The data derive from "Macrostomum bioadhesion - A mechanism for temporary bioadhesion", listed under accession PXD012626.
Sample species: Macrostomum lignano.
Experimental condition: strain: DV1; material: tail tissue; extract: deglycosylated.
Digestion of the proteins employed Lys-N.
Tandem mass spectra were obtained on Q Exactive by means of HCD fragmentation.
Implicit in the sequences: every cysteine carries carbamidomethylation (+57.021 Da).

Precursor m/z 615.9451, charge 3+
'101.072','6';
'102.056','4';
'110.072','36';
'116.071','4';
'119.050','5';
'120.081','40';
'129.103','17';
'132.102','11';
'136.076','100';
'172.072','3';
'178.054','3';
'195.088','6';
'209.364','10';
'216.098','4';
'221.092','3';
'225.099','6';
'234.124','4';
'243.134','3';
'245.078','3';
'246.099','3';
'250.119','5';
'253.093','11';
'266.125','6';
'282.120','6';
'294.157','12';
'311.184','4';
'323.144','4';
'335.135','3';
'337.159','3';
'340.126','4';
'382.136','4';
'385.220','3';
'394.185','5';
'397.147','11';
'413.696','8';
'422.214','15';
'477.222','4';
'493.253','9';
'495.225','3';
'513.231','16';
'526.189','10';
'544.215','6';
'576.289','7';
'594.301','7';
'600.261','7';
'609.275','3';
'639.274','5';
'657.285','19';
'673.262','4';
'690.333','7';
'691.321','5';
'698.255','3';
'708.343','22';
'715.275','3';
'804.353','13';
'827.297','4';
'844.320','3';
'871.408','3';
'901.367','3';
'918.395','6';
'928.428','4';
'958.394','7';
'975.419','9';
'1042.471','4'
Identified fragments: y1+ +L at 132.102, y4+ +HDE at 513.231, y5+ +S at 600.261, y6+ +G at 657.285, y7+ +F at 804.353, y8+ +N at 918.395, y9+ +G at 975.419, b3+ +VGH at 294.157, b4+ +Q at 422.214, b5+ +A at 493.253, b6+ +T at 594.301, b7+ +N at 708.343, b8+ +Y at 871.408, b9+ +G at 928.428, b10+ +N at 1042.471, y2-H2O+ at 243.134, y4-H2O+ at 495.225, y6-H2O+ at 639.274, y8-NH3+ at 901.367, y9-NH3+ at 958.394, b6-H2O+ at 576.289, b7-H2O+ at 690.333, b7-NH3+ at 691.321, a2+ at 129.103, internal-GN at 172.072, internal-GH at 195.088, internal-TN at 216.098, internal-YG at 221.092, internal-SH at 225.099, internal-DE at 245.078, internal-HD at 253.093, internal-HQ at 266.125, internal-GSH at 282.120, internal-GHQ at 323.144, internal-NYG at 335.135, internal-SHD at 340.126, internal-HDE at 382.136, internal-GHQA at 394.185, internal-GSHD at 397.147, immonium Q at 101.072, immonium E at 102.056, immonium H at 110.072, immonium F at 120.081, immonium Y at 136.076
Suggested sequence: VGHQATNYGNFGSHDEL
Reliability: 0.99
Modifications: none; Molecular formula: C79H112N24O28; Error: +3.1 ppm; Explained intensity: 84%; Bonds covered: 12 of 16; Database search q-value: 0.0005; Peptide ends: one end was not made by the enzyme; Order not shown by the fragments: V1-H3, H14-E16